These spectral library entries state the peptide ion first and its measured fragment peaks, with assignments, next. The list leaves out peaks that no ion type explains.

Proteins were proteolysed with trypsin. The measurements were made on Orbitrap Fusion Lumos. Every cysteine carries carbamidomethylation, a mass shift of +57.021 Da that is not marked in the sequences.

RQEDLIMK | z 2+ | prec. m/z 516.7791
104.053 14 Imm-M
129.102 18 y(1)-H2O
130.086 13 y(1)-NH3
147.113 27 y(1)
260.141 4 y(2)-H2O
261.127 1 y(2)-NH3
278.153 33 y(2)
391.237 2 y(3)
414.210 2 b(3)
504.320 5 y(4)
512.209 3 b(4)-NH3
529.236 39 b(4)
625.295 4 b(5)-NH3
642.319 60 b(5)
727.409 27 a(6)
738.379 3 b(6)-NH3
755.403 68 b(6)
858.448 17 a(7)
876.455 1 y(7)
886.443 26 b(7)
1032.550 100 precursor
Confidence: 99%